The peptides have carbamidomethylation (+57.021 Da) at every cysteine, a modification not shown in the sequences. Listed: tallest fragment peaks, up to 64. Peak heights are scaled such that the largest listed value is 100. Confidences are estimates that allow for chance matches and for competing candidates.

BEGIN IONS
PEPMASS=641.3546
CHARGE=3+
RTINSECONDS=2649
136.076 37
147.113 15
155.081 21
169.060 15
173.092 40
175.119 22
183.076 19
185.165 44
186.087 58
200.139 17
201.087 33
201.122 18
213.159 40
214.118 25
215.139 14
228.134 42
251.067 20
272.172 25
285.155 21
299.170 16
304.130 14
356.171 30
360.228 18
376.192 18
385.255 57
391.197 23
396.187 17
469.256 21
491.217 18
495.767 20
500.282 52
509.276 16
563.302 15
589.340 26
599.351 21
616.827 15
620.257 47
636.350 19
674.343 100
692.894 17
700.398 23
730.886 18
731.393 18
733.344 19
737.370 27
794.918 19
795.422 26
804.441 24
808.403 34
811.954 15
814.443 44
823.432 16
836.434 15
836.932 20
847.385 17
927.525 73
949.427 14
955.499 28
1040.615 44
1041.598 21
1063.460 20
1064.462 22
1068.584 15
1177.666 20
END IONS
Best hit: EAVNLAFHILNTVDIPR
Reliability: 99%
Modified residues: none | Calculated monoisotopic mass: 1921.0421 Da | Precursor mass error: -0.1 ppm | Explained intensity: 37% | Specificity: one end was not made by the enzyme
Fragment matches: y8 at 927.53; y3 at 385.26; y4 at 500.28; y9 at 1040.62; y7 at 814.44; a2 at 173.09; b2 at 201.09; internal AFH at 356.17; y10 2+ at 589.34; y2 at 272.17; y6 at 700.40; y1 at 175.12; internal LAFH at 469.26; internal AVN at 285.16; y5 at 599.35; y10 at 1177.67; b2-H2O at 183.08; b4-H2O at 396.19; internal NLA at 299.17; b5-H2O at 509.28; y14 2+ at 811.95

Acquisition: Sample origin: Pocillopora acuta. The sample: material: whole larvae (pool of 10); time: stage 4 settler. Cleaved with trypsin. Setup: Q Exactive HF, HCD.